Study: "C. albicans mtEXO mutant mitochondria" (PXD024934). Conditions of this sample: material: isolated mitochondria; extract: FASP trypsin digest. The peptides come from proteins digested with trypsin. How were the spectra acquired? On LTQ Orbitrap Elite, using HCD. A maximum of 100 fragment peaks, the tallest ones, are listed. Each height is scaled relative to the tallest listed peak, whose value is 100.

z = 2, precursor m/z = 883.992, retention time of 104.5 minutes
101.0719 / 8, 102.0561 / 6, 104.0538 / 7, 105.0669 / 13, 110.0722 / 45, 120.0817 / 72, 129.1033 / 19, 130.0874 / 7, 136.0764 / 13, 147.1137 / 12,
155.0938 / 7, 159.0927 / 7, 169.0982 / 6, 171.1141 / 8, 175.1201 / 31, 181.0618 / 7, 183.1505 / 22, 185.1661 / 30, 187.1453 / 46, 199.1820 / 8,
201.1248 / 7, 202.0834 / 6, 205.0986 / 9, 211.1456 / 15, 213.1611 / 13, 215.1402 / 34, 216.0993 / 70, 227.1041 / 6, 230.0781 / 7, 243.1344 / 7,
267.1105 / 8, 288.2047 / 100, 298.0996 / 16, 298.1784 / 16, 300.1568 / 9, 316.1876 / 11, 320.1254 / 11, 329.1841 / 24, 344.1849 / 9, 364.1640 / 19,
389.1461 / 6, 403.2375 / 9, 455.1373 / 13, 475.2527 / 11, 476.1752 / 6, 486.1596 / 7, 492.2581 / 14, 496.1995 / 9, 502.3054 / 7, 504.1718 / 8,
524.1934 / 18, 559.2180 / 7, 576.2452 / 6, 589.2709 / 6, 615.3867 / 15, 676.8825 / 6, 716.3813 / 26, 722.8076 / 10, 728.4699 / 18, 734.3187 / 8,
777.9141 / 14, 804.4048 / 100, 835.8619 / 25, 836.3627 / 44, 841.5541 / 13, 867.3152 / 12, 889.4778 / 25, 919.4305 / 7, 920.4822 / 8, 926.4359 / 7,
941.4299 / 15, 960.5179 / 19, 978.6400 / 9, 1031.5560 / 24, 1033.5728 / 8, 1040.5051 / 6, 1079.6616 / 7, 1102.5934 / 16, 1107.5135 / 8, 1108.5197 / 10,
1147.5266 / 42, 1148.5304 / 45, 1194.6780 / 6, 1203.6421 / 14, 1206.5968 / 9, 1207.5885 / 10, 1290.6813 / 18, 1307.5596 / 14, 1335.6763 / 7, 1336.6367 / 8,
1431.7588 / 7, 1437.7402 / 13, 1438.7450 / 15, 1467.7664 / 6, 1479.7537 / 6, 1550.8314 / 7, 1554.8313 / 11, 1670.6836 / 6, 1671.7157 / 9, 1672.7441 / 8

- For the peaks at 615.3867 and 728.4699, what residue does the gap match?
  Spacing 113.0832 -> leucine or isoleucine (L/I), residue mass 113.0841.

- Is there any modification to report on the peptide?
  No reportable modification.

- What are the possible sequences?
  LVSDGTDTHLILVDLR (99%)

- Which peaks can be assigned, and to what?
  110.07 → imm(H)
175.12 → y1
185.17 → a2
213.16 → b2
288.20 → y2
403.24 → y3
502.31 → y4
615.39 → y5
676.88 → y12²⁺
728.47 → y6
777.91 → y14²⁺
841.55 → y7
926.44 → b9
1079.66 → y9
1194.68 → y10
1554.83 → y14
Looks chimeric with: FGDNSMIPIPEHC(+57.02)PMDPTNPYGR (3+), giving b2 205.10, b3 320.13, y4 492.26, y7 804.40, y8 919.43, y10 1147.53, y11 1307.56